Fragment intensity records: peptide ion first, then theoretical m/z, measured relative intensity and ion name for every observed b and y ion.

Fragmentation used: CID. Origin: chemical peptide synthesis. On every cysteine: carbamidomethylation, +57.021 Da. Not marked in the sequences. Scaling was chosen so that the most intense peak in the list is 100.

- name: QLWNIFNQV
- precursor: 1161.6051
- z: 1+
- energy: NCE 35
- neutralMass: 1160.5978
mass         I(rel) %     assignment
1044.53      100          b8+
1033.55      2            y8+
920.46       41           y7+
916.47       37           b7+
802.42       36           b6+
734.38       17           y6+
655.36       49           b5+
620.34       13           y5+
542.27       4            b4+
507.26       15           y4+
428.23       3            b3+
360.19       1            y3+

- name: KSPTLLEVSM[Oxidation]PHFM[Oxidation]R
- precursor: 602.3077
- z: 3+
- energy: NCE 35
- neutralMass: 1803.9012
mass         I(rel) %     assignment
1391.68      1            y11+
1278.60      1            y10+
1165.51      3            y9+
1102.58      4            b10+
1036.47      3            y8+
955.55       2            b9+
937.40       10           y7+
868.51       4            b8+
850.37       5            y6+
838.91       72           y14++
815.90       3            b14++
795.39       100          y13++
769.45       8            b7+
746.87       5            y12++
742.38       2            b13++
703.33       39           y5+
696.34       13           y11++
668.85       4            b12++
640.40       15           b6+
639.80       19           y10++
606.28       1            y4+
583.26       17           y9++
551.79       4            b10++
527.32       7            b5+
518.74       13           y8++
478.28       2            b9++
469.22       17           y3+
469.20       17           y7++
434.76       1            b8++
425.69       7            y6++
414.23       2            b4+
385.23       2            b7++
352.17       10           y5++
322.15       3            y2+
320.71       1            b6++
313.19       1            b3+
303.64       3            y4++
264.16       1            b5++
235.12       2            y3++
216.13       6            b2+
175.12       1            y1+

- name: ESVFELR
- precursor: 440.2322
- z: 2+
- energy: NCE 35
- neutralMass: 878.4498
mass         I(rel) %     assignment
750.41       1            y6+
705.35       2            b6+
663.38       7            y5+
592.26       2            b5+
564.31       60           y4+
463.22       2            b4+
417.25       100          y3+
375.71       5            y6++
332.19       11           y5++
316.15       3            b3+
288.20       74           y2+
282.66       8            y4++
217.08       2            b2+
175.12       29           y1+

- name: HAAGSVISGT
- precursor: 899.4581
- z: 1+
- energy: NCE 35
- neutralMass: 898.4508
mass         I(rel) %     assignment
780.40       42           b9+
762.40       29           y9+
723.38       52           b8+
691.36       21           y8+
636.35       100          b7+
620.33       3            y7+
563.30       1            y6+
523.26       43           b6+
476.27       1            y5+
424.19       8            b5+
377.20       3            y4+
337.16       4            b4+
280.14       2            b3+
264.12       1            y3+

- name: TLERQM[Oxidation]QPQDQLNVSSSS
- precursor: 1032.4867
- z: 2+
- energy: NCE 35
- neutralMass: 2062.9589
mass         I(rel) %     assignment
1849.83      1            y16+
1784.86      1            b15+
1720.79      1            y15+
1697.83      5            b14+
1598.76      10           b13+
1564.69      2            y14+
1484.72      26           b12+
1436.63      2            y13+
1371.63      13           b11+
1289.60      5            y12+
1243.57      16           b10+
1161.54      45           y11+
1128.55      14           b9+
1064.49      1            y10+
1000.49      9            b8+
979.97       25           b17++
936.45       17           b16++
936.43       17           y9+
925.42       8            y16++
903.44       61           b7+
892.93       25           b15++
860.90       6            y15++
849.42       100          b14++
821.40       7            y8+
799.88       10           b13++
775.38       11           b6+
742.86       5            b12++
693.34       5            y7+
686.32       1            b11++
628.34       3            b5+
622.29       1            b10++
580.26       7            y6+
564.78       1            b9++
500.28       5            b4+
466.21       3            y5+
367.15       2            y4+
344.18       1            b3+

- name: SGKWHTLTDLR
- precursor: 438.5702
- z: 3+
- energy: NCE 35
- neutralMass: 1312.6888
mass         I(rel) %     assignment
1041.55      1            y8+
1026.50      1            b9+
911.47       1            b8+
855.47       1            y7+
810.43       1            b7+
718.41       3            y6+
697.34       1            b6+
617.36       8            y5+
613.84       1            y10++
596.29       5            b5+
585.32       2            y9++
570.30       1            b10++
521.28       3            y8++
513.75       53           b9++
459.24       1            b4+
456.24       1            b8++
428.24       1            y7++
405.72       9            b7++
403.23       3            y3+
359.71       1            y6++
349.17       10           b6++
309.18       1            y5++
298.65       3            b5++
288.20       100          y2+
273.16       1            b3+
230.12       1            b4++
202.12       1            y3++
175.12       1            y1+
145.06       1            b2+
137.08       1            b3++

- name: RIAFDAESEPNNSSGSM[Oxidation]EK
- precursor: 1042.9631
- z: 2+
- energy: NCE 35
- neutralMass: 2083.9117
mass         I(rel) %     assignment
1938.81      1            b18+
1928.82      1            y18+
1815.73      2            y17+
1809.77      2            b17+
1744.70      1            y16+
1662.74      4            b16+
1597.63      1            y15+
1575.70      4            b15+
1518.68      7            b14+
1482.60      37           y14+
1431.65      9            b13+
1411.56      2            y13+
1344.62      14           b12+
1282.52      13           y12+
1230.57      10           b11+
1195.49      2            y11+
1116.53      1            b10+
1066.45      43           y10+
1019.48      100          b9+
969.91       6            b18++
964.91       1            y18++
908.37       1            y17++
905.39       2            b17++
890.44       11           b8+
872.85       3            y16++
855.35       6            y8+
831.87       1            b16++
803.40       27           b7+
788.36       1            b15++
759.84       1            b14++
741.31       7            y7+
716.33       1            b13++
706.29       1            y13++
674.36       5            b6+
654.28       5            y6+
641.76       1            y12++
615.79       1            b11++
603.32       71           b5+
598.25       1            y11++
567.24       4            y5+
558.77       1            b10++
533.73       1            y10++
510.24       2            b9++
510.22       2            y4+
488.30       3            b4+
485.20       1            y9++
423.19       1            y3+
341.23       1            b3+

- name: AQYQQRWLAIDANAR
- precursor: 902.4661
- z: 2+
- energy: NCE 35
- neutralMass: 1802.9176
mass         I(rel) %     assignment
1629.81      6            b14+
1604.83      1            y13+
1558.78      2            b13+
1444.73      3            b12+
1441.77      1            y12+
1373.70      100          b11+
1313.71      1            y11+
1258.67      13           b10+
1185.65      1            y10+
1145.59      7            b9+
1074.55      8            b8+
1029.55      18           y9+
961.46       3            b7+
843.47       10           y8+
815.41       1            b14++
802.92       3            y13++
779.89       1            b13++
775.38       9            b6+
730.38       13           y7+
721.39       1            y12++
687.35       1            b11++
659.35       5            y6+
657.36       2            y11++
629.84       1            b10++
619.28       1            b5+
593.33       1            y10++
573.30       1            b9++
546.26       9            y5+
515.28       1            y9++
491.22       1            b4+
481.24       1            b7++
431.24       70           y4+
422.24       1            y8++
363.17       1            b3+
360.20       1            y3+

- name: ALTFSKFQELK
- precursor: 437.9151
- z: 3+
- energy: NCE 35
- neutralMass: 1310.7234
mass         I(rel) %     assignment
1165.63      1            b10+
1127.61      1            y9+
1052.54      1            b9+
1026.56      3            y8+
923.50       1            b8+
879.49       2            y7+
795.44       1            b7+
792.46       1            y6+
664.37       22           y5+
648.37       2            b6+
620.85       12           y10++
583.32       18           b10++
526.77       9            b9++
520.28       2            b5+
462.25       2            b8++
440.25       23           y7++
433.24       1            b4+
398.22       4            b7++
396.73       9            y6++
389.24       15           y3+
324.69       4            b6++
286.18       26           b3+
260.20       98           y2+
195.12       1            y3++
185.13       100          b2+
147.11       7            y1+
130.60       3            y2++

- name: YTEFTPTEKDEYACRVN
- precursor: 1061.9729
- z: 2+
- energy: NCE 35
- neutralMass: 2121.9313
mass         I(rel) %     assignment
1858.83      1            y15+
1735.72      2            b14+
1729.79      2            y14+
1582.72      15           y13+
1575.68      4            b13+
1504.65      7            b12+
1481.67      100          y12+
1384.62      3            y11+
1341.58      12           b11+
1283.57      10           y10+
1212.54      28           b10+
1154.53      30           y9+
1097.52      3            b9+
1026.43      31           y8+
995.95       55           b16++
980.44       9            y16++
969.42       10           b8+
946.41       40           b15++
929.92       35           y15++
911.40       46           y7+
868.36       1            b14++
865.40       31           y14++
840.38       2            b7+
791.86       22           y13++
788.35       2            b13++
782.36       26           y6+
752.83       1            b12++
741.34       42           y12++
739.33       1            b6+
692.81       2            y11++
671.30       1            b11++
642.29       12           y10++
642.28       12           b5+
619.30       10           y5+
549.26       2            b9++
548.26       6            y4+
541.23       5            b4+
394.16       4            b3+
388.23       2            y3+

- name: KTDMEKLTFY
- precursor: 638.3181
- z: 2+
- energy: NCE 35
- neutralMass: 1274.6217
mass         I(rel) %     assignment
1147.53      67           y9+
1094.56      12           b9+
1046.49      37           y8+
947.49       61           b8+
931.46       36           y7+
846.44       47           b7+
800.42       18           y6+
733.35       34           b6+
671.38       21           y5+
605.26       54           b5+
574.27       2            y9++
547.78       100          b9++
543.28       7            y4+
523.75       1            y8++
476.22       11           b4+
474.25       19           b8++
466.23       2            y7++
430.20       9            y3+
423.72       3            b7++
367.18       1            b6++
345.18       23           b3+
336.19       1            y5++
329.15       61           y2+
230.15       8            b2+
182.08       3            y1+